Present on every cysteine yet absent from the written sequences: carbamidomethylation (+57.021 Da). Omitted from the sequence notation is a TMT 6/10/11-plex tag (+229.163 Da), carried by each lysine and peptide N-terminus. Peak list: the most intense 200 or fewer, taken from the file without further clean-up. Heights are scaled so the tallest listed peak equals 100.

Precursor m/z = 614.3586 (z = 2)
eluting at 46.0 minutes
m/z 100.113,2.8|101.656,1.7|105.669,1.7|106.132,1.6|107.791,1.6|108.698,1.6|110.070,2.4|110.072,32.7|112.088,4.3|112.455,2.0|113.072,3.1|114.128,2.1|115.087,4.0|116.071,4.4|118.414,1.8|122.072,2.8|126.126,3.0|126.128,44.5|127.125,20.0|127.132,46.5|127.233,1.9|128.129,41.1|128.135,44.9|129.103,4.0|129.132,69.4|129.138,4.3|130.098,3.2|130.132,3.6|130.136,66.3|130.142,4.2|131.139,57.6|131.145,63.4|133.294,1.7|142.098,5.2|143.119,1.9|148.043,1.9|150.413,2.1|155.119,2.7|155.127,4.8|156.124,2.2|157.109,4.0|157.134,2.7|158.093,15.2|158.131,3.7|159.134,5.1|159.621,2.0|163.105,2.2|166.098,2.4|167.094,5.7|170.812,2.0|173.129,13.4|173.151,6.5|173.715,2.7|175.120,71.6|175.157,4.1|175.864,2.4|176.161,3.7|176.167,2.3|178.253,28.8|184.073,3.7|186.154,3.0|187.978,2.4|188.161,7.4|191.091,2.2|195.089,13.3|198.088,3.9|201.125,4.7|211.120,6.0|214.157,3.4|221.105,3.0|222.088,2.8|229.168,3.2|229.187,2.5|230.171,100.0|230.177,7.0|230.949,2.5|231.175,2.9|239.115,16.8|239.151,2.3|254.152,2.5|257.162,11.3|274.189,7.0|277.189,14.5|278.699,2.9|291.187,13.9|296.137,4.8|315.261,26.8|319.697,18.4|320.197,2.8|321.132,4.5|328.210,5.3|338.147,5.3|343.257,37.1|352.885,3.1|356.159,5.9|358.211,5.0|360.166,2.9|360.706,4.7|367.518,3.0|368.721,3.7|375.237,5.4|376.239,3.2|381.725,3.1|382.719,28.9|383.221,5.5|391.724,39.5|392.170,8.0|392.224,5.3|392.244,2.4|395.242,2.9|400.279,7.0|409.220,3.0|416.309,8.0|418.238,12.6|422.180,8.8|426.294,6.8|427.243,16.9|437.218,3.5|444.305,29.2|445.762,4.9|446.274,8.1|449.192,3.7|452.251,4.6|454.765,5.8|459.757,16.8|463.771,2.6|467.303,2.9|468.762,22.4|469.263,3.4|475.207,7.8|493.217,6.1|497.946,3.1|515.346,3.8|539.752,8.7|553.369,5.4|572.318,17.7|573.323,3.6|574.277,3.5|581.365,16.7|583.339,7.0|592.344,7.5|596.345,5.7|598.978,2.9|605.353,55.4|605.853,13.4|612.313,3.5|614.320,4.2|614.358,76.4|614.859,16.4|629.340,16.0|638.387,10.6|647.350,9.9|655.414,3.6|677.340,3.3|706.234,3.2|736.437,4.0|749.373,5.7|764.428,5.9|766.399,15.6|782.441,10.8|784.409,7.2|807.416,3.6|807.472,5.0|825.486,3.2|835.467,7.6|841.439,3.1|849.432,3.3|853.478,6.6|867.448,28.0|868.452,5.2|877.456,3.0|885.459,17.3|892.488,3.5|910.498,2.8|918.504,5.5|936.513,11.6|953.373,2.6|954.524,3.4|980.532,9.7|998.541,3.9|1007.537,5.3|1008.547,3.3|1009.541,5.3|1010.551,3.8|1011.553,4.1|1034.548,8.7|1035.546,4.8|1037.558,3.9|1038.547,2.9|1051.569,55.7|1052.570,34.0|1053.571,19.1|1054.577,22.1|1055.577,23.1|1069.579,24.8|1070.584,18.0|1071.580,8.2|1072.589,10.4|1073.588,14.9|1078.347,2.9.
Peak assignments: -
Match: not identified
Precursor neutral mass: 1226.703 Da

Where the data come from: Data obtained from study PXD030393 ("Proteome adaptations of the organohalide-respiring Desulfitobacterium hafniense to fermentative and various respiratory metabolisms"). Species of origin: Desulfitobacterium hafniense DCB-2. Conditions of this sample: strain: DCB-2; material: cells; extract: OFF-Gel peptide fraction; fraction: 12. The protease used was trypsin. Fragmentation by HCD; spectra measured on Orbitrap Fusion Lumos.